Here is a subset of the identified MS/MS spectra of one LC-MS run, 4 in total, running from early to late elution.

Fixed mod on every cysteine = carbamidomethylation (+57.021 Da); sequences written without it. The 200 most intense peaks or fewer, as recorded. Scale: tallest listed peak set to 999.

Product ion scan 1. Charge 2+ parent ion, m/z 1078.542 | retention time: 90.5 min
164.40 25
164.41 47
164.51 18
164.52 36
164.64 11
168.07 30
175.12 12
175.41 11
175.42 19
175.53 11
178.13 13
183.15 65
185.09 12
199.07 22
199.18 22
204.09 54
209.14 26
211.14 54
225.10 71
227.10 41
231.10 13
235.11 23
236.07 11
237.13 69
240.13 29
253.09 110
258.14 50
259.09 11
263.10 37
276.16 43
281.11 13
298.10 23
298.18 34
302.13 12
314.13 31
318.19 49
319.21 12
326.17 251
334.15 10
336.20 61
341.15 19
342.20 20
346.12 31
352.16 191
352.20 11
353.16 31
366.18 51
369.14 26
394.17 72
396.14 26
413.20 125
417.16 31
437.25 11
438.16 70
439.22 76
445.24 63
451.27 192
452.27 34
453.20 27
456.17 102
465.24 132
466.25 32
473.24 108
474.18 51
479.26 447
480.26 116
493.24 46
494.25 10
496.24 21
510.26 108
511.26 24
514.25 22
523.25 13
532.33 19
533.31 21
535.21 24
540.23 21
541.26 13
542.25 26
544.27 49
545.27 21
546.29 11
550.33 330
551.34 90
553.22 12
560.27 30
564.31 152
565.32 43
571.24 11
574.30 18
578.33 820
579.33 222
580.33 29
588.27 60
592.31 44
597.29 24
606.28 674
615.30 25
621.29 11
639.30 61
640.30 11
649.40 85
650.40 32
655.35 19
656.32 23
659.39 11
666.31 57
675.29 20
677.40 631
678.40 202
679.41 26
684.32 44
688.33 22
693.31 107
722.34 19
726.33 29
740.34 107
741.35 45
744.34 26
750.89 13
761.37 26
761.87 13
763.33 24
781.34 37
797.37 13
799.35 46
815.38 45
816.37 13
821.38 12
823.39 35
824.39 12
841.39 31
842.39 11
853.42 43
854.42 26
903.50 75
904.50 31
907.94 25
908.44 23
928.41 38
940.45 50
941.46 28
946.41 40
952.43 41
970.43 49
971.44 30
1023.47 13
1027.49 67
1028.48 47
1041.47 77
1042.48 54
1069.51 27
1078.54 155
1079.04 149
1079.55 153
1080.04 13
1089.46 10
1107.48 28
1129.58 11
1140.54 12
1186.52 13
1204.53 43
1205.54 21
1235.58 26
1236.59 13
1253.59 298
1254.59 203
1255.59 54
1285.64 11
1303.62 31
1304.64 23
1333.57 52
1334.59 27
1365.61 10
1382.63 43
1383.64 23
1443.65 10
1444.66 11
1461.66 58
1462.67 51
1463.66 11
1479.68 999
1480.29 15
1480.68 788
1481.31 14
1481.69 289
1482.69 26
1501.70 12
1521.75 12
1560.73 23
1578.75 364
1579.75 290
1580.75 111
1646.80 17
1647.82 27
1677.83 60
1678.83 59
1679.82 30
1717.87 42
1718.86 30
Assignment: IIDHVVPEPESSLTEAYEK (confidence 99%)
Elemental formula: C96H150N22O34 | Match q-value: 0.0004
Peak assignments:
y13 1479.68
b5 578.33
y13 isotope 1480.68
b6 677.40
b4 479.26
y14 1578.75
a5 550.33
y11 1253.59
y14 isotope 1579.75
y13 2nd isotope 1481.69
VPE internal 326.17
b5 isotope 579.33
y11 isotope 1254.59
b6 isotope 678.40
DHV internal 352.16
p++ 1078.54
p++ 2nd isotope 1079.55
p++ isotope 1079.04
IDHV internal 465.24
b4 isotope 480.26
y14 2nd isotope 1580.75
DH internal 253.09
y4 510.26
y6 740.34
a5 isotope 551.34
a6 649.40
y3 439.22
b8 903.50
DH-CO internal 225.10
HV internal 237.13
y9 1027.49
HVV internal 336.20
y5 639.30
y15 1677.83
y15 isotope 1678.83
y13-H2O 1461.66
y11 2nd isotope 1255.59
y13-H2O isotope 1462.67
IDH internal 366.18
y8 940.45
y2-H2O 258.14
y6 isotope 741.35
y7 853.42
y12 1382.63
y2 276.16
b16 1717.87
PE internal 227.10
IDHV internal isotope 466.25
a6 isotope 650.40
PES internal 314.13
DHV internal isotope 353.16
b8 isotope 904.50
b16 isotope 1718.86
b5 2nd isotope 580.33
y8 isotope 941.46
PEPE internal 453.20
y7 isotope 854.42
y11-H2O 1235.58
y13 3rd isotope 1482.69
HV-CO internal 209.14
b6 2nd isotope 679.41
y16++ 907.94
PESSLT internal 615.30
y4 isotope 511.26
y12 isotope 1383.64
AY internal 235.11
y16++ isotope 908.44
y14-H2O 1560.73
y9++ 514.25
a2 199.18
b3 342.20
y6-H2O 722.34
y11-H2O isotope 1236.59
TE internal 231.10
p++ 3rd isotope 1080.04
TEA internal 302.13
b6-H2O 659.39
b10 1129.58
y5 isotope 640.30
b12-H2O 1285.64
y5-H2O 621.29
y13-H2O 2nd isotope 1463.66
y12-NH3 1365.61

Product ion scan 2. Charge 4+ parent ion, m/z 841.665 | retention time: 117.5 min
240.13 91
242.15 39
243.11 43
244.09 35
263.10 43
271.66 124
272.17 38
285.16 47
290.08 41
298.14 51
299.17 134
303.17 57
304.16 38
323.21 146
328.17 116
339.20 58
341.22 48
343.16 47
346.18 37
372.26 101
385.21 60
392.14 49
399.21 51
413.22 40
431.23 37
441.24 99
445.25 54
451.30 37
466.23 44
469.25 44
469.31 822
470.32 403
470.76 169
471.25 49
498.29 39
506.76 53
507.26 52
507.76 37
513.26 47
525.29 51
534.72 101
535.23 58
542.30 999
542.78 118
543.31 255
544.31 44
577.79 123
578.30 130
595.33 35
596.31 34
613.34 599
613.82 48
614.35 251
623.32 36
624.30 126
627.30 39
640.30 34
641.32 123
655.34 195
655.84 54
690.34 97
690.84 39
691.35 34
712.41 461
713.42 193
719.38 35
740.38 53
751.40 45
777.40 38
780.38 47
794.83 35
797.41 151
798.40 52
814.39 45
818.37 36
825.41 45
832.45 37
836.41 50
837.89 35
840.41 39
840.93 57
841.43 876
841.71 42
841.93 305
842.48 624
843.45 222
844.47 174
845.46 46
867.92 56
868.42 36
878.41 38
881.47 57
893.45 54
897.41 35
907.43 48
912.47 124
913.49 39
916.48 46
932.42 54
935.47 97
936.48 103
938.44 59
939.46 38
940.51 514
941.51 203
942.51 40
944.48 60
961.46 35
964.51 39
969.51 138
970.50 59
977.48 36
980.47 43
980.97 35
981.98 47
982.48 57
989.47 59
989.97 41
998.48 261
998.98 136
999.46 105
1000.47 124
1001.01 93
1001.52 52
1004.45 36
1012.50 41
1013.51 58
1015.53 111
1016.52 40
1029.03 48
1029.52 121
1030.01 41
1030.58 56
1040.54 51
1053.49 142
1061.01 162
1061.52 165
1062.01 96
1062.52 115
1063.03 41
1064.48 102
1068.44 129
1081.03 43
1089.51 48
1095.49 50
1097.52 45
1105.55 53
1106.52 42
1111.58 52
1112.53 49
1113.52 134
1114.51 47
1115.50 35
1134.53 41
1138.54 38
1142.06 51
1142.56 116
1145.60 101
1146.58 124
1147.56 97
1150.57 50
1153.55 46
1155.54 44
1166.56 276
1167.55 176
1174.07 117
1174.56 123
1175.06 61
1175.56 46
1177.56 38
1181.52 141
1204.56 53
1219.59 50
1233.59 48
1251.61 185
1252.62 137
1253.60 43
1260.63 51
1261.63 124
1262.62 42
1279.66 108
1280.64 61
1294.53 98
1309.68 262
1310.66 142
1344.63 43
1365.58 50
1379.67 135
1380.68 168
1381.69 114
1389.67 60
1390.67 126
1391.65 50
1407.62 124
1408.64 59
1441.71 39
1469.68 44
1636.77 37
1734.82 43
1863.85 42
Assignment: VQALNDVGFAPEPAAVM(ox)GHSGEDLPMVAPGNVR at M+2 (confidence 90%)
Elemental formula: C145H229N41O47S2 | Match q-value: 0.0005
Peak assignments:
y5 542.30
y6 613.34
y9 940.51
y7 712.41
b10-NH3 998.48
y5 isotope 543.31
y6 isotope 614.35
y8 843.45
y9 isotope 941.51
y7 isotope 713.42
y9++ 470.76
y21++ isotope 1061.52
y21++ 1061.01
b8 797.41
b3 299.17
b6-NH3 624.30
y5++ 271.66
b6 641.32
y23++ isotope 1174.56
y23++ 1174.07
PMV internal 328.17
y23-CH4SO++ isotope 1142.56
y21++ 3rd isotope 1062.52
b10 1015.53
y12-H2O 1279.66
y21++ 2nd isotope 1062.01
PAA internal 240.13
y23++ 2nd isotope 1175.06
y12-NH3 1280.64
b9 944.48
PAAV internal 339.20
y4 445.25
PMVA internal 399.21
y5-NH3 525.29
y23-CH4SO++ 1142.06
APE internal 298.14
LND internal 343.16
b8-NH3 780.38
y23++ 3rd isotope 1175.56
b22++ 1097.52
PEPAA internal 466.23
y18-H2O 1863.85
y20++ 1012.50
y9 2nd isotope 942.51
y14 1441.71
AAV internal 242.15
VGF internal 304.16
b6-H2O 623.32
y6-NH3 596.31

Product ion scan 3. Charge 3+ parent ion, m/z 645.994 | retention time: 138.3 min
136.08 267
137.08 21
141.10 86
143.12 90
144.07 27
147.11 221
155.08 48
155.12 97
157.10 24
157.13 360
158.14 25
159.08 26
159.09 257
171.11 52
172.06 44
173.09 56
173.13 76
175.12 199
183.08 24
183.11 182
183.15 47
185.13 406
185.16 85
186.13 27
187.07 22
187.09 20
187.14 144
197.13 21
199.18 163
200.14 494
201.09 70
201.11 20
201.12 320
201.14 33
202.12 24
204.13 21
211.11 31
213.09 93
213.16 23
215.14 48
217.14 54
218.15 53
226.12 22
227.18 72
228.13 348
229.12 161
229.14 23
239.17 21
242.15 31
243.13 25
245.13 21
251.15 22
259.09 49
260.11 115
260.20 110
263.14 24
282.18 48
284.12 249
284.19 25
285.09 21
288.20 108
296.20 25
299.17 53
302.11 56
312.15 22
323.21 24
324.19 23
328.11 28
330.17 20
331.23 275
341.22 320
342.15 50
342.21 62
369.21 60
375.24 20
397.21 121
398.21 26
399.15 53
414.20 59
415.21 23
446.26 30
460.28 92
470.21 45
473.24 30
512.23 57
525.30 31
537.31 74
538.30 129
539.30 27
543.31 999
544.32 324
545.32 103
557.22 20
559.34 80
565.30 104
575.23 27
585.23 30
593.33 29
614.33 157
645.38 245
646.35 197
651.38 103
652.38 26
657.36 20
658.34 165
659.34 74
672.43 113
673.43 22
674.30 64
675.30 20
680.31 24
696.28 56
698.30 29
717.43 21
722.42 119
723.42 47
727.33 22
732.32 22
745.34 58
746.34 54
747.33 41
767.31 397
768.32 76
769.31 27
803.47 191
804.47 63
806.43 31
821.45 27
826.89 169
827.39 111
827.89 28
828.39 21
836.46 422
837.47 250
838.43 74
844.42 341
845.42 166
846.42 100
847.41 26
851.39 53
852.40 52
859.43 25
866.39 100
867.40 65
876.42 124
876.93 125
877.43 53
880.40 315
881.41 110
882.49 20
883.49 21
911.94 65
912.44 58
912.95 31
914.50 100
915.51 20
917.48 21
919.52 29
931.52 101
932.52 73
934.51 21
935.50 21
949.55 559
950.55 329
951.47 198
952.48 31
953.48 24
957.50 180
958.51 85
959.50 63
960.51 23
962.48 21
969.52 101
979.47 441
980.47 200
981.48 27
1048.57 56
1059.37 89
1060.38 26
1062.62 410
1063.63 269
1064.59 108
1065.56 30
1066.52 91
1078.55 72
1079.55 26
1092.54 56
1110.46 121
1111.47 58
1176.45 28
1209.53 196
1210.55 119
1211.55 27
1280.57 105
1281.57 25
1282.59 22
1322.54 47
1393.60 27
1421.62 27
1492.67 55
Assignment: IAVGSDSDLVIWDPDALK + a sodium ion in place of a proton (+21.982 Da) (site open) (confidence 90%)
Peak assignments:
y5 543.31
b10 979.47
b2 185.13
b8 767.31
a2 157.13
AVG internal 228.13
y7 844.42
y5 isotope 544.32
b4 341.22
b9 880.40
y3 331.23
W immonium 159.09
PDA internal 284.12
y1 147.11
b10 isotope 980.47
a10 951.47
y8 957.50
y15++ 826.89
y7 isotope 845.42
y6 658.34
y16++ isotope 876.93
y16++ 876.42
PDAL internal 397.21
y15++ isotope 827.39
b9 isotope 881.41
y2 260.20
y5 2nd isotope 545.32
y7 2nd isotope 846.42
y8 isotope 958.51
b8 isotope 768.32
y17++ 911.94
y17++ isotope 912.44
y16++ 2nd isotope 877.43
DPDA internal 399.15
a9 852.40
y17++ 2nd isotope 912.95
y5-H2O 525.30
y4 446.26
DPD internal 328.11
y15++ 2nd isotope 827.89
b2 isotope 186.13
b10 2nd isotope 981.48
PDAL internal isotope 398.21
b3 284.19
a2 isotope 158.14
b4-H2O 323.21
AVG internal isotope 229.14
SDLV internal 415.21
y15++ 3rd isotope 828.39

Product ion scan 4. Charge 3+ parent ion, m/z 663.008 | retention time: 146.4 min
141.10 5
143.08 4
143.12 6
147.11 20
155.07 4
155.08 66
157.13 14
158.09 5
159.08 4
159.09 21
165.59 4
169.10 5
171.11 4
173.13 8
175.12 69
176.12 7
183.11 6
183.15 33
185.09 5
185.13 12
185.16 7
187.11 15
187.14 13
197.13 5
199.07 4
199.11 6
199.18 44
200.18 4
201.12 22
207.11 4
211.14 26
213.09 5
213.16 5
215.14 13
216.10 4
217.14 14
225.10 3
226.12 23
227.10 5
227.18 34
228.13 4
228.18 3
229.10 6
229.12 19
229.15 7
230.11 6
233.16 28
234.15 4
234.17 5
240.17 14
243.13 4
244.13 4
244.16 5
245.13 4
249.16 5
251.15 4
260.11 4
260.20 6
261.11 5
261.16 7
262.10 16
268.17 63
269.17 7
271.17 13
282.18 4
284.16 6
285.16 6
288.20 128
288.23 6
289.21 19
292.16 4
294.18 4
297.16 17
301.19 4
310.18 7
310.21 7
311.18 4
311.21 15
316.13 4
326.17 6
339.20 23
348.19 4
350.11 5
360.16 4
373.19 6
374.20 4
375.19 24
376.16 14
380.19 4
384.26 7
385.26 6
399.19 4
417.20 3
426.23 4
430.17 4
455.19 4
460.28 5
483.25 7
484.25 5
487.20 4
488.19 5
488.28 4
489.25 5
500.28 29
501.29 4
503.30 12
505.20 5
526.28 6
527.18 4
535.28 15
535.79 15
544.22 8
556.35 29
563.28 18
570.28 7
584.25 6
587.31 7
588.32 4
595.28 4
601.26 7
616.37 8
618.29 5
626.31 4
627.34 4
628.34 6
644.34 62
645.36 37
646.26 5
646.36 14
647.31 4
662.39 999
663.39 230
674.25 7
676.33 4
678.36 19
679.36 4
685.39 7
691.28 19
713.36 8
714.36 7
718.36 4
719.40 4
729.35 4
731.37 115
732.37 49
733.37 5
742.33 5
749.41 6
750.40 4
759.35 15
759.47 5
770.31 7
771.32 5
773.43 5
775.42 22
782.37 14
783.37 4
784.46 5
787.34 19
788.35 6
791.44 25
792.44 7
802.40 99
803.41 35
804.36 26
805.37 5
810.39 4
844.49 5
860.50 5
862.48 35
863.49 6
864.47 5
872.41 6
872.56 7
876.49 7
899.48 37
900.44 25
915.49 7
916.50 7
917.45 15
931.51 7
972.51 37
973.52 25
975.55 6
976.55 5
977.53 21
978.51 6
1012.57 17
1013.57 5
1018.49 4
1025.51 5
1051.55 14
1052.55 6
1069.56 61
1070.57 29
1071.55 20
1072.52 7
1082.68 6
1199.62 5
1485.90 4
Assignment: WENNFLIPGLASGSPDLR at M+1 (confidence 99%)
Elemental formula: C90H136N24O27 | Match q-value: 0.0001
Peak assignments:
y2 288.20
y7 731.37
y8 802.40
y1 175.12
PG internal 155.08
IPG internal 268.17
y6 644.34
y11 1069.56
y7 isotope 732.37
LI-CO internal 199.18
y10 972.51
y8 isotope 803.41
LI internal 227.18
IP-CO internal 183.15
y4 500.28
y11 isotope 1070.57
FL-CO internal 233.16
IP internal 211.14
b6 804.36
y10 isotope 973.52
PGLA internal 339.20
DL-CO internal 201.12
W immonium 159.09
b6-NH3 787.34
y2 isotope 289.21
DL internal 229.12
b5 691.28
y11++ 535.28
y11++ isotope 535.79
b7 917.45
NNF internal 376.16
LA-CO internal 157.13
y11-H2O 1051.55
y2-NH3 271.17
LA internal 185.13
y7-H2O 713.36
b4 544.22
FL internal 261.16
y5 587.31
IPG internal isotope 269.17
y4-NH3 483.25
y5-NH3 570.28
y1 isotope 176.12
y9 915.49
y7-H2O isotope 714.36
y9 isotope 916.50
b5-NH3 674.25
GL-CO internal 143.12
y11-H2O isotope 1052.55
y11-H2O++ 526.28
y5-H2O++ 285.16
PDL internal 326.17
b6-NH3 isotope 788.35
y7 2nd isotope 733.37
y1-NH3 158.09
FL-CO internal isotope 234.17
b6 isotope 805.37
NNFL internal 489.25
SP internal 185.09
ENNF internal 505.20
y4-NH3 isotope 484.25
PD internal 213.09
y4 isotope 501.29
y5 isotope 588.32
AS internal 159.08
GL internal 171.11
ASG internal 216.10
b2 316.13
PGLAS internal 426.23
b3 430.17
b4-NH3 527.18
LI-CO internal isotope 200.18
LI internal isotope 228.18

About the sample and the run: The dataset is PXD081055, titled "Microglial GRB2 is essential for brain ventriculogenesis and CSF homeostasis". The analysed material came from Mus musculus. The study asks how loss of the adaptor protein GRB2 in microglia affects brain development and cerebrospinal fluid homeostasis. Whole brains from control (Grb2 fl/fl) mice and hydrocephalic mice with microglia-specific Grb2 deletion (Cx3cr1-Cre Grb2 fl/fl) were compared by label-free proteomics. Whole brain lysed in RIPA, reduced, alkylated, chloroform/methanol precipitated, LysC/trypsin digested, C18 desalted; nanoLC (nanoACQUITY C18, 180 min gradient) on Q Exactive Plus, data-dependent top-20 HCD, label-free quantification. Digestion protease: trypsin. Acquisition details: instrument Q Exactive Plus, fragmentation HCD.